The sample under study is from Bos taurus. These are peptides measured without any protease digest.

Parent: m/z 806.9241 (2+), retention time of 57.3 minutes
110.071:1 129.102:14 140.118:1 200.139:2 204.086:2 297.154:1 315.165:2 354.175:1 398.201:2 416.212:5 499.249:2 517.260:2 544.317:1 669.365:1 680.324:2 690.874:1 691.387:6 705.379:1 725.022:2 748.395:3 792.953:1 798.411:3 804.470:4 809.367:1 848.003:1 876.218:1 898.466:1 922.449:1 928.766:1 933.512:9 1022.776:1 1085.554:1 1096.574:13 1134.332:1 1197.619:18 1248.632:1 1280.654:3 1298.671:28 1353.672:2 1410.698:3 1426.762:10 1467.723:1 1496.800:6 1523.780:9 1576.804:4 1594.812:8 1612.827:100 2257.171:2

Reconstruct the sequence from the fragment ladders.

The precursor has m/z 806.9241 and charge 2+, which gives a neutral mass of 1611.834 Da.

y ladder as read from the C-terminus, with water plus a proton (19.018) as the base:
y 544.317: +525.299 = a gap, left open
y 691.387: +147.070 = F
y 804.470: +113.083 = L/I
y 933.512: +129.042 = E
y 1096.574: +163.062 = Y
y 1197.619: +101.045 = T
y 1298.671: +101.052 = T
y 1426.762: +128.091 = K
From the final y ion to the whole peptide (MH+): 186.08 = maybe W, or A + D, or E + G; order not shown

b ions: N-terminus first, starting mass one proton (1.007):
b 315.165: +314.158 = maybe K + W, or Q + W; order not shown
b 416.212: +101.047 = T
b 517.260: +101.048 = T
b 680.324: +163.064 = Y
b 809.367: +129.043 = E
b 922.449: +113.082 = L/I
b 1353.672: +431.223 = a gap, left open
b 1410.698: +57.026 = G
b 1523.780: +113.082 = L/I
MH+ minus water minus the last b ion: 71.05 = A

From b 1353.672, y 544.317 and the neutral mass: 284.14 = maybe F + H, or Q + R; order not shown

From these steps alone: {186.08}KTTYELF{284.14}GLA. L = Leu or Ile.

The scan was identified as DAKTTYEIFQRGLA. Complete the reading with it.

186.08 Da is DA, whose residues add up to 186.064.
284.14 Da is QR, whose residues add up to 284.160.
The peptide's calculated mass is 1611.826 Da.

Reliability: confident, 99%
Assigned peaks: 1612.827 (precursor); 1298.671 (y11); 1197.619 (y10); 1096.574 (y9); 1426.762 (y12); 1523.780 (b13); 933.512 (y8); 691.387 (y6); 416.212 (b4); 804.470 (y7); 1410.698 (b12); 1280.654 (y11-18); 798.411 (precursor-17^2+); 315.165 (b3); 517.260 (b5); 680.324 (b6); 398.201 (b4-18); 499.249 (b5-18); 200.139 (int AK); 1353.672 (b11); 544.317 (y5); 705.379 (y12-17^2+); 922.449 (b8); 809.367 (b7); 297.154 (b3-18)